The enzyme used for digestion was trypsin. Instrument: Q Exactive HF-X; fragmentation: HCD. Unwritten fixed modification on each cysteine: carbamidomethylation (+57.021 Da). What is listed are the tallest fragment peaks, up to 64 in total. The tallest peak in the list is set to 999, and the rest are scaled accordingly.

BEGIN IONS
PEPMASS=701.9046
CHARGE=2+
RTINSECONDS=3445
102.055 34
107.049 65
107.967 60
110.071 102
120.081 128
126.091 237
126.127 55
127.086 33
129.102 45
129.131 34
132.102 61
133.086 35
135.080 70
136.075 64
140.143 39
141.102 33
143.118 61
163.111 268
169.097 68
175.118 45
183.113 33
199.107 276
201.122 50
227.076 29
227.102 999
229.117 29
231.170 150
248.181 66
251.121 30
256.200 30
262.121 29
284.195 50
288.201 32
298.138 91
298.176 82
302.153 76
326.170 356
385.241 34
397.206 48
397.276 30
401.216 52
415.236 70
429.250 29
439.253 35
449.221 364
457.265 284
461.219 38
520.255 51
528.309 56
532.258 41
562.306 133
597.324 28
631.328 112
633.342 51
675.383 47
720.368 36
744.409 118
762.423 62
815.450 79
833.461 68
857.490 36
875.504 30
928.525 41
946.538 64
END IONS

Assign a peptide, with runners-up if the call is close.
FMK[+42.0106]IISLAPEVL
Assignment confidence: high

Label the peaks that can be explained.
mz,ion
102.055,Imm-E
120.081,Imm-F
126.091,Imm-K(ac)-NH3
132.102,y1
143.118,Imm-K(ac)
231.170,y2
251.121,a2
298.138,int. APE
326.170,int. PEV
385.241,int. ISLA
397.206,int. APEV
415.236,int. MK[+42.0106]I
429.250,b7-H2O(2+)
439.253,y4-H2O
449.221,b3
457.265,y4
562.306,b4
675.383,b5
744.409,b6-H2O
762.423,b6
857.490,b7-H2O
875.504,b7
928.525,b8-H2O
946.538,b8

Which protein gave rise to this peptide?
Large ribosomal subunit protein uL14 (rplN, Q9L0D0), residues 111 to 122.